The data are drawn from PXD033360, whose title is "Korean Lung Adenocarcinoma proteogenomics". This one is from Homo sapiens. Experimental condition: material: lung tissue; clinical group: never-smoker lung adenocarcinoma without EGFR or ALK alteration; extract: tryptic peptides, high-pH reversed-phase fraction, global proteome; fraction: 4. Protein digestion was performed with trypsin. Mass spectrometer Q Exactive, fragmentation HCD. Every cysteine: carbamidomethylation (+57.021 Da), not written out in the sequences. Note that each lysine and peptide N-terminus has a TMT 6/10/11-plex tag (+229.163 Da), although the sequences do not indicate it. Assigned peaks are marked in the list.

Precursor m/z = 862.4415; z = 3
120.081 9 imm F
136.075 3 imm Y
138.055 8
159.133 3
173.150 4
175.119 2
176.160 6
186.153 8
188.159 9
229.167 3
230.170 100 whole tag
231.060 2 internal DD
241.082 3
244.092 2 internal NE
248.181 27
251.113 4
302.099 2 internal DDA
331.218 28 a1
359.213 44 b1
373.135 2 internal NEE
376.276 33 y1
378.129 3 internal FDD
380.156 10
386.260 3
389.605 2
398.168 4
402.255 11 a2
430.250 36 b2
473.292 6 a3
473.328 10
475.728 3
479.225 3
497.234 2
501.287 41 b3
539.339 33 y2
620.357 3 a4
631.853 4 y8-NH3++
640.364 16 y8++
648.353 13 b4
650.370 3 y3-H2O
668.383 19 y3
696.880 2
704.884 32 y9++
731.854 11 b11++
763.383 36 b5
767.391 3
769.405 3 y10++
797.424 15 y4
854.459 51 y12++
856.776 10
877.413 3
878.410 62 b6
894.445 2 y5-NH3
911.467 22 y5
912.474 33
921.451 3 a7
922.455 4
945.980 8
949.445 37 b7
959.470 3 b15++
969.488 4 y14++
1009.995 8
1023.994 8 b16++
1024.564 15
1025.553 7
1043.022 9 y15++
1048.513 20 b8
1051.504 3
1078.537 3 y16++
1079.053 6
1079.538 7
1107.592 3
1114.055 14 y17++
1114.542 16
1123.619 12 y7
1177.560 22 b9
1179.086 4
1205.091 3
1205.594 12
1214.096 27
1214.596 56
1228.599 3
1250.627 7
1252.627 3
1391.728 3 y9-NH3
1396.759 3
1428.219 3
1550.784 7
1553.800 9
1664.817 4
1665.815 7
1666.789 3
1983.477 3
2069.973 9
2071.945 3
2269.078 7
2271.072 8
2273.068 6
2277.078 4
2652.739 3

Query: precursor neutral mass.
Multiplying (m/z − 1.00728) by 3 gives a neutral mass of 2584.303 Da.

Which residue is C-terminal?
K, lysine.

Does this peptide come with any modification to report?
No, there is none to report.

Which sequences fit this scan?
EAAFDDAVEERVINEEYK
Estimated confidence: 0.99

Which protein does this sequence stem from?
Histone-binding protein RBBP4 (RBBP4, Q09028), residues 5 to 22.

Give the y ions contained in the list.
y1, y2, y3, y4, y5, y7, y8, y9, y10, y12, y14, y15, y16 and y17.